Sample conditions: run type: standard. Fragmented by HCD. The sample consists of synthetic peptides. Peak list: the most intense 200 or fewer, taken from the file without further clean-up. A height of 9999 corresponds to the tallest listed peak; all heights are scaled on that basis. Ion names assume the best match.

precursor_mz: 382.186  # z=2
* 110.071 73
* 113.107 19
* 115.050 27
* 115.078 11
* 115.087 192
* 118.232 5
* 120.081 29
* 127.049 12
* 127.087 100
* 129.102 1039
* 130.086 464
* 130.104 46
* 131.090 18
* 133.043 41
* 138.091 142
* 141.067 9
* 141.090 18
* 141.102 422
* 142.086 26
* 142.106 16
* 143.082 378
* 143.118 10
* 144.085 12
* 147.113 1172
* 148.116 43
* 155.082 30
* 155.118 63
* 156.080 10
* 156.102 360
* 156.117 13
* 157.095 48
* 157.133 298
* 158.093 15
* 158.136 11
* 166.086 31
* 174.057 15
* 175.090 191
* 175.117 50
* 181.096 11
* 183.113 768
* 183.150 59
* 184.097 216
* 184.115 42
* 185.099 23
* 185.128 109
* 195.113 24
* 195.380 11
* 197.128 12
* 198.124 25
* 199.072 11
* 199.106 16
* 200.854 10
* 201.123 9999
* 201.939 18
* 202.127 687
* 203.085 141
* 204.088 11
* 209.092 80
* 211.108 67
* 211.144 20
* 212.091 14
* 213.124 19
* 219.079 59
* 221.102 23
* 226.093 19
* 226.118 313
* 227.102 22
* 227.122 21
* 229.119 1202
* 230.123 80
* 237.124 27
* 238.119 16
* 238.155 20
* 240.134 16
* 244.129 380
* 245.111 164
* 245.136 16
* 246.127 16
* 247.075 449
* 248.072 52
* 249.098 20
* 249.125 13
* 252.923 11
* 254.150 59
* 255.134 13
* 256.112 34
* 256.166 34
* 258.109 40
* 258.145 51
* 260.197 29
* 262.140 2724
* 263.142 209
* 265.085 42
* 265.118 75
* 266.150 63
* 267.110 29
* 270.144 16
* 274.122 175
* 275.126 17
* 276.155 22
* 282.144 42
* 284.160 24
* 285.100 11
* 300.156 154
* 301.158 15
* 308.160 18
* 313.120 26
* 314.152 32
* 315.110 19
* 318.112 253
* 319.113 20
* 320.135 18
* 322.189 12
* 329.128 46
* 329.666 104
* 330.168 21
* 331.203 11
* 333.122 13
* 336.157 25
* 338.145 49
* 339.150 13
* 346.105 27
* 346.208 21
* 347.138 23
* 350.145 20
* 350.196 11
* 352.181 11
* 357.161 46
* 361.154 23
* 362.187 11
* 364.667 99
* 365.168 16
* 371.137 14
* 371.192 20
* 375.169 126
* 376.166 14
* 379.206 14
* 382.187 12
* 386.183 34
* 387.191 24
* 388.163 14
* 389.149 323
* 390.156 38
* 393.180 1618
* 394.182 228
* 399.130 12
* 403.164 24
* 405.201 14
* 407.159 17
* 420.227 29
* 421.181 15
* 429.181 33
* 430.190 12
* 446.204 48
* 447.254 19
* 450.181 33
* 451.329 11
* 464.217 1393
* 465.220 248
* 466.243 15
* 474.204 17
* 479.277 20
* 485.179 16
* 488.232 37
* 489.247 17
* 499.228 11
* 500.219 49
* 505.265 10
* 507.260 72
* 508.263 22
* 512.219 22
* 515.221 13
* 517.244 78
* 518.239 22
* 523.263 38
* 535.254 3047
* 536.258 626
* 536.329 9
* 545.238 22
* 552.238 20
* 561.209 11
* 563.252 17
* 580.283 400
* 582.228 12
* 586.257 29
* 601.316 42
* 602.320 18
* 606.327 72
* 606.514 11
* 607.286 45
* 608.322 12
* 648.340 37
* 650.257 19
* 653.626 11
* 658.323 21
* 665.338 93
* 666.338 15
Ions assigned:
m/z 147.113: y1
m/z 262.140: y2
m/z 393.180: y3
m/z 464.217: y4
m/z 535.254: y5
m/z 648.340: y6
m/z 229.119: b2
m/z 300.156: b3
m/z 371.192: b4
m/z 129.102: y1-18
m/z 130.086: y1-17
m/z 244.129: y2-18
m/z 245.111: y2-17
m/z 375.169: y3-18
m/z 446.204: y4-18
m/z 517.244: y5-18
m/z 211.108: b2-18
m/z 282.144: b3-18
m/z 201.123: a2
m/z 382.187: precursor^2
m/z 115.087: int. AA-28
m/z 143.082: int. AA
m/z 157.133: int. LA-28
m/z 175.090: int. AM-28
m/z 185.128: int. LA
m/z 203.085: int. AM
m/z 219.079: int. MD-28
m/z 247.075: int. MD
m/z 256.166: int. LAA
m/z 274.122: int. AAM
m/z 318.112: int. AMD
m/z 389.149: int. AAMD
m/z 131.090: y1-17 M+1
m/z 144.085: int. AA M+1
m/z 148.116: y1 M+1
m/z 158.136: int. LA-28 M+1
m/z 202.127: a2 M+1
m/z 204.088: int. AM M+1
m/z 230.123: b2 M+1
m/z 263.142: y2 M+1
m/z 275.126: int. AAM M+1
m/z 301.158: b3 M+1
m/z 319.113: int. AMD M+1
m/z 390.156: int. AAMD M+1
m/z 394.182: y3 M+1
m/z 465.220: y4 M+1
m/z 536.258: y5 M+1
Best candidate: DLAAMDK, probability 0.99
Mods: none
Elemental formula: C31H54N8O12S
Theoretical neutral mass: 762.3582 Da
Intensity explained: 82%
Cleavages seen: 6 of 6
Order not shown by the fragments: none